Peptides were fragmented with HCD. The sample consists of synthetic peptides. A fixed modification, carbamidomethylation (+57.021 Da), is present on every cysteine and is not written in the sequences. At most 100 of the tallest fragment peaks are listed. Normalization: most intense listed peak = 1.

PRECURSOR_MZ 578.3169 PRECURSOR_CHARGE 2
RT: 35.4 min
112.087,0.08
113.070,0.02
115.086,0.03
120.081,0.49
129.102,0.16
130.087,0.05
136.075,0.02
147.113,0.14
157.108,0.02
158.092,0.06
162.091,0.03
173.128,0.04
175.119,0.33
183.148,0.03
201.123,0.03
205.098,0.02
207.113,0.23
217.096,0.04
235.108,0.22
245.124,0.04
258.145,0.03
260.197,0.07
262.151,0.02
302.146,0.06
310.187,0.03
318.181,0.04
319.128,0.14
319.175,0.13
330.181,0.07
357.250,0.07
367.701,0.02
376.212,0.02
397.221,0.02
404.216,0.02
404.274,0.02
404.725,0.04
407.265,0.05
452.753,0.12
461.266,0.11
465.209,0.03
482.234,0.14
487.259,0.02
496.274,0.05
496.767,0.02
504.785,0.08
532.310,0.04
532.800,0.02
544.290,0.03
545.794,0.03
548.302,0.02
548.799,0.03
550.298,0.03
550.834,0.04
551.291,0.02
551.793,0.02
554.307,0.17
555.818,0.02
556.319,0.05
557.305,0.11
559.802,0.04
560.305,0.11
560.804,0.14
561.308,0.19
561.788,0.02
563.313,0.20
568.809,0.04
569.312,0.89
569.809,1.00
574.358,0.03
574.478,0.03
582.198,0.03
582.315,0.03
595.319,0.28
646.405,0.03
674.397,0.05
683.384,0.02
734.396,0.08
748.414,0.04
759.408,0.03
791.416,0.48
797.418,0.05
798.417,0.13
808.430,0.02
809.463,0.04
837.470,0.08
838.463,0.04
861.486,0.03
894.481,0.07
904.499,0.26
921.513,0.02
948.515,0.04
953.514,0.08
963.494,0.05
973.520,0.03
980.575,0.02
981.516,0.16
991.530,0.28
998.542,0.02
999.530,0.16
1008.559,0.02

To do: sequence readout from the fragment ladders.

Precursor m/z = 578.3169, charge = 2+, neutral mass = 1154.619 Da.

The y ions, taken from the C-terminus, build up from water plus a proton (19.018):
y1 175.119: +156.101 = R
y2 262.151: +87.032 = S
y3 319.175: +57.024 = G
y4 482.234: +163.059 = Y
y5 595.319: +113.085 = L/I
y 1008.559: +413.240 = a gap, not read here
Gap from the last y ion to MH+: 147.07 = F

The b ions, taken from the N-terminus, build up from a proton (1.007):
b2 235.108: +234.101 = possibly A + Y, or F + S, or H + P (order not shown)
b 561.308: +326.200 = a gap, not read here
b 674.397: +113.089 = L/I
b 837.470: +163.073 = Y
b 894.481: +57.011 = G
b 981.516: +87.035 = S
From: last b ion; to: whole peptide (MH+ - H2O); difference: 156.10 = R

Given the precursor mass, the b ion at 235.108 and the y ion at 1008.559 break bonds that are 87.03 apart: S

So far the sequence reads FS[326.200]LYGSR, with masses in place of the unread parts. Any L could be I.

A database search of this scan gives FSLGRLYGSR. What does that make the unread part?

LGR accounts for the 326.200 gap (calc. 326.207).
Its calculated mass is 1154.620 Da, and the precursor gives 1154.619.

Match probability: 0.99
Fragment ions:
immonium R-NH3 112.087
immonium F 120.081
immonium Y 136.075
y1-H2O 157.108
y1-NH3 158.092
int. SL-CO 173.128
y1 175.119
int. SL 201.123
a2 207.113
b2-H2O 217.096
b2 235.108
y2-NH3 245.124
int. SLG 258.145
y2 262.151
y3-NH3 302.146
y3 319.175
b3-H2O 330.181
y6-NH3++ 367.701
y6++ 376.212
y7++ 404.725
y8-NH3++ 452.753
y8++ 461.266
y4-NH3 465.209
y4 482.234
y9-NH3++ 496.274
y9++ 504.785
b5-NH3 544.290
b5 561.308
p-H2O++ 569.312
p-NH3++ 569.809
y5 595.319
a6 646.405
b6 674.397
y6-NH3 734.396
y7-NH3 791.416
a7 809.463
b7 837.470
b8 894.481
y8-NH3 904.499
a9 953.514
b9-H2O 963.494
b9 981.516
y9-NH3 991.530
y9 1008.559